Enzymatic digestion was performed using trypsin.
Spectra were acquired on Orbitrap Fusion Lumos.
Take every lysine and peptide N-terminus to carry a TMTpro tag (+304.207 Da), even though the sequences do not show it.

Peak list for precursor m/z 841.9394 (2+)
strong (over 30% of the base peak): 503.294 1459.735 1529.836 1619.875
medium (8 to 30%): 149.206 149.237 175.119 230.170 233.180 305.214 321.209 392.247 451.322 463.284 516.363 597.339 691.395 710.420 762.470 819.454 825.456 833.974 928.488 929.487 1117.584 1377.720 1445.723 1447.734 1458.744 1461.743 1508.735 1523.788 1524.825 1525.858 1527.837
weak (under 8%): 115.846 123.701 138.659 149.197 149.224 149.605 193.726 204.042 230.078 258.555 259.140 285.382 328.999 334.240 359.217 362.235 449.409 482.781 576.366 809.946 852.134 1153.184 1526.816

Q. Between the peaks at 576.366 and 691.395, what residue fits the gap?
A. gap=115.029; residue=aspartate (D); residue mass=115.027

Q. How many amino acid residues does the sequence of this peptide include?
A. The peptide has 12 residues.

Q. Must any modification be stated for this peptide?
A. Yes. To be listed: oxidation on M6.

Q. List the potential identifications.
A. GTLDQM(ox)VDQVTR
Match confidence: 0.99
Competing matches: none in contention

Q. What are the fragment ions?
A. 175.119 y1, 259.140 y2-17, 305.214 tag ion, 334.240 a1, 362.235 b1, 463.284 b2, 503.294 y4, 576.366 b3, 691.395 b4, 819.454 b5, 928.488 y8-64

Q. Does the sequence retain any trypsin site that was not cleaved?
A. Zero missed sites.

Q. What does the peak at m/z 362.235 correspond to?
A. The peak at m/z 362.235 is assigned to b1, which represents the first residue (G), charge 1+.

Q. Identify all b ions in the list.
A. b1, b2, b3, b4 and b5.